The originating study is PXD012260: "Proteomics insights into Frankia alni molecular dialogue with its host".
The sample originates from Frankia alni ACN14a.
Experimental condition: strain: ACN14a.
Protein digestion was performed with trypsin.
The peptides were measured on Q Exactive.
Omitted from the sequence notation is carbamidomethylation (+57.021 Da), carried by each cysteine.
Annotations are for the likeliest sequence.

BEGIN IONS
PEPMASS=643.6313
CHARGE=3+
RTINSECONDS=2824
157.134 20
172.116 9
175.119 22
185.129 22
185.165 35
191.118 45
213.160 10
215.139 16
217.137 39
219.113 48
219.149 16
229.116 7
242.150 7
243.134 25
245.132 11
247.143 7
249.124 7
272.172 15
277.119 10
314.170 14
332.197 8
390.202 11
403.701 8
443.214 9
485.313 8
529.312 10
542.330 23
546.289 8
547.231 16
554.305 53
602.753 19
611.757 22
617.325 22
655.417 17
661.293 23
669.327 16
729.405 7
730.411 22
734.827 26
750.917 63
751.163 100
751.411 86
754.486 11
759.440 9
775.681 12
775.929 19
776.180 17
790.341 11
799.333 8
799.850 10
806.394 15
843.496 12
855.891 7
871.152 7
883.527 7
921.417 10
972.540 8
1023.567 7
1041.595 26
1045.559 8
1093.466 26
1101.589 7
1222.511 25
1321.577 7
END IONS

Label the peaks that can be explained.
mz,ion
175.119,y1
272.172,y2
554.305,y5
669.327,y6
806.394,y7
403.701,y7 2+
921.417,y8
1093.466,y10
1222.511,y11
611.757,y11 2+
1321.577,y12
661.293,y12 2+
734.827,y13 2+
855.891,y15 2+
219.113,b2
332.197,b3
602.753,y11-H2O 2+
790.341,y14-H2O 2+
191.118,a2
390.202,internal LEF

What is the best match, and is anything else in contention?
FALEFVEGDDHDGPQPR
P(correct): 99%
Other candidates: n/a
Probably co-isolated: IAEELLADAAAAK, charge 2, m/z 643.35; its peaks: b2 185.129, b3 314.170, b4 443.214, y6 546.289, y7 617.325, y8 730.411, y9 843.496, y10 972.540